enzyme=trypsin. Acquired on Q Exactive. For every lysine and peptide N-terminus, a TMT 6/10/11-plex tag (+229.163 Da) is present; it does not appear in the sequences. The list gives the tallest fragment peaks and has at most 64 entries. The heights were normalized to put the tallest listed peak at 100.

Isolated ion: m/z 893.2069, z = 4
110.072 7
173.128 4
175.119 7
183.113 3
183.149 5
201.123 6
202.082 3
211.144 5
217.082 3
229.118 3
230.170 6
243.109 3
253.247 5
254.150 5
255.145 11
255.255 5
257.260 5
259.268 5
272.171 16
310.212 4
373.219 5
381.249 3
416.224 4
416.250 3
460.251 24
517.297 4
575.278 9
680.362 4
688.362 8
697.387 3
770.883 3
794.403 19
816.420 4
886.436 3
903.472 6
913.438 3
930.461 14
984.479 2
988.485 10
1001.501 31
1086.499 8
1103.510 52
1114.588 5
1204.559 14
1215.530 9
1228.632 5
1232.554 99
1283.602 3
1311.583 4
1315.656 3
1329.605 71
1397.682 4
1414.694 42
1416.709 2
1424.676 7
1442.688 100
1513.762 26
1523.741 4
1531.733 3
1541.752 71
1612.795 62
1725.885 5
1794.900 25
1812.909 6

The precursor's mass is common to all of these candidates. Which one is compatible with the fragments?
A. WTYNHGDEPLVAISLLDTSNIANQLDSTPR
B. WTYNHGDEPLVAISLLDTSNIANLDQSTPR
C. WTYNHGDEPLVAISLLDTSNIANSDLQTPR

A (WTYNHGDEPLVAISLLDTSNIANQLDSTPR). b and y ions matched to peaks: 27 for A, 25 for B and 24 for C.

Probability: 0.99
Fragment matches:
  1442.69 b10
  1232.55 b8
  1541.75 b11
  1329.61 b9
  1612.80 b12
  1103.51 b7
  1414.69 a10
  1001.50 y9
  1513.76 a11
  1794.90 b14-H2O
  460.25 y4
  794.40 b4
  272.17 y2
  930.46 y8
  1204.56 a8
  255.15 y2-NH3
  988.49 b6
  575.28 y5
  1215.53 b8-NH3
  688.36 y6
  1424.68 b10-H2O
  110.07 immonium H
  175.12 y1
  201.12 internal IS
  1812.91 b14
  230.17 whole tag
  1228.63 y11
  183.15 internal PL-CO
  211.14 internal PL
  373.22 y3
  1725.89 b13
  1114.59 y10
  1523.74 b11-H2O
  680.36 b3
  1311.58 b9-H2O
  816.42 y7
  310.21 internal PLV
  517.30 b2
  173.13 internal IS-CO
  183.11 internal IS-H2O
  217.08 internal DT
  1315.66 y12
  381.25 internal PLVA
  229.12 internal LD
  243.11 internal NQ
  416.25 b1
  1531.73 y14
  202.08 internal SN
  1416.71 y13
  984.48 y9-NH3